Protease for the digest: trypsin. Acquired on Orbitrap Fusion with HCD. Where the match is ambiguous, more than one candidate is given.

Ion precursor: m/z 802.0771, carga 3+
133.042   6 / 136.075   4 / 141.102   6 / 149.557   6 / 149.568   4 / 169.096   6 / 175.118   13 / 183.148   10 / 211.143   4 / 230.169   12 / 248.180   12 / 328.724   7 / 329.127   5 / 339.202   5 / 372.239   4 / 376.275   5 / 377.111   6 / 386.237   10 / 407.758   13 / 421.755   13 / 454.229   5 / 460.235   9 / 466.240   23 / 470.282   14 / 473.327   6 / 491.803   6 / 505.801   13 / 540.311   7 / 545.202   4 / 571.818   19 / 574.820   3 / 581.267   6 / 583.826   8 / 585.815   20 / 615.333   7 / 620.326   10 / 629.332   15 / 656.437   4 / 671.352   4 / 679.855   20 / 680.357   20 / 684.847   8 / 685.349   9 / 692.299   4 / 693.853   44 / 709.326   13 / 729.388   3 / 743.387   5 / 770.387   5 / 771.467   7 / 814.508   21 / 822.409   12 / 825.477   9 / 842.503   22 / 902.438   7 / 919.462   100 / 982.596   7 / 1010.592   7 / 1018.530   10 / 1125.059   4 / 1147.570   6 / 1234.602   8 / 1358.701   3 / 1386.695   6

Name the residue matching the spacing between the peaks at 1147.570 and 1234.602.
The observed gap, 87.032, agrees with the residue mass of serine (S), 87.032.

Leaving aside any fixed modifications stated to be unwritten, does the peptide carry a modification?
Yes, this peptide carries a TMT 6/10/11-plex tag on the N-terminus and carbamidomethylation on C9.

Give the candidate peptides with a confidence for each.
(tmt)-RGQLSAPAC(cam)SEVPLQDYQR (near certain, 99%)

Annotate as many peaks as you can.
133.04 = C(cam) immonium | 136.08 = Y immonium | 141.10 = internal AP-CO | 169.10 = internal AP | 175.12 = y(1) | 183.15 = internal PL-CO | 211.14 = internal PL | 230.17 = whole tag | 329.13 = internal PAC(cam) | 339.20 = internal PLQ | 377.11 = internal C(cam)SE | 386.24 = b(5)(2+) | 421.76 = b(6)(2+) | 454.23 = internal PLQD | 460.24 = y(7)(2+) | 466.24 = y(3) | 470.28 = b(7)(2+) | 505.80 = b(8)(2+) | 545.20 = internal PAC(cam)SE | 581.27 = y(4) | 585.82 = b(9)(2+) | 620.33 = b(10)-H2O(2+) | 629.33 = b(10)(2+) | 684.85 = b(11)-H2O(2+) | 685.35 = b(11)-H2O(2+)+i | 692.30 = y(5)-NH3 | 693.85 = b(11)(2+) | 709.33 = y(5) | 743.39 = b(12)(2+) | 771.47 = b(5) | 814.51 = a(6) | 822.41 = y(6) | 825.48 = b(6)-NH3 | 842.50 = b(6) | 902.44 = y(7)-NH3 | 919.46 = y(7) | 982.60 = a(8) | 1010.59 = b(8) | 1018.53 = y(8) | 1147.57 = y(9) | 1234.60 = y(10) | 1358.70 = a(11) | 1386.70 = b(11)

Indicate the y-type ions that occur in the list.
y1, y3, y4, y5, y6, y7, y8, y9 and y10.

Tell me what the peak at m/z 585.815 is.
The ion b(9)(2+) gives the peak at m/z 585.815; it corresponds to the first 9 residues (RGQLSAPAC), charge 2+.

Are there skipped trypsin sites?
Cleavage was missed after R1, for a total of 1.

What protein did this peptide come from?
Enoyl-[acyl-carrier-protein] reductase, mitochondrial (MECR, A0A8D1Q9W1), residues 389 to 407.